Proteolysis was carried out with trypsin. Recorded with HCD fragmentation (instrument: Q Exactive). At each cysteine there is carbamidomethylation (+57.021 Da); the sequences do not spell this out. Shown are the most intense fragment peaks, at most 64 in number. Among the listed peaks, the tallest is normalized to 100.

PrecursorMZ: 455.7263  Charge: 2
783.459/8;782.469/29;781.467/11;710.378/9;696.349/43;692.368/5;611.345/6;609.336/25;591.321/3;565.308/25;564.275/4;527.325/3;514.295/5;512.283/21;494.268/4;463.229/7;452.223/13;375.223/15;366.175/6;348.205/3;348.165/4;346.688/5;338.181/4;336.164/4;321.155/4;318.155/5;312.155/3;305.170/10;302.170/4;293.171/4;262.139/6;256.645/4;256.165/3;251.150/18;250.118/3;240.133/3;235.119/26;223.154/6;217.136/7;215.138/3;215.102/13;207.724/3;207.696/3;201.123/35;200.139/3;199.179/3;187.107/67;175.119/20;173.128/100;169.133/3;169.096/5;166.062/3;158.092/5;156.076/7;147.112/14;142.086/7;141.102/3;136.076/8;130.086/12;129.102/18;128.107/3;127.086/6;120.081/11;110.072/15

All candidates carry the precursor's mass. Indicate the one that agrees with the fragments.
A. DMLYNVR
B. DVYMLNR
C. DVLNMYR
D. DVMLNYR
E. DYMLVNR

It's D: DVMLNYR. The b and y ion matches total 1 for A, 3 for B, 4 for C, 6 for D and 1 for E.

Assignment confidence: very strong, 98%
Peak labels:
- a2, 187.107
- y5, 696.349
- y4, 565.308
- y1, 175.119
- y3, 452.223
- b2, 215.102
- imm Y, 136.076
- y1-NH3, 158.092
- y2-NH3, 321.155
- y2, 338.181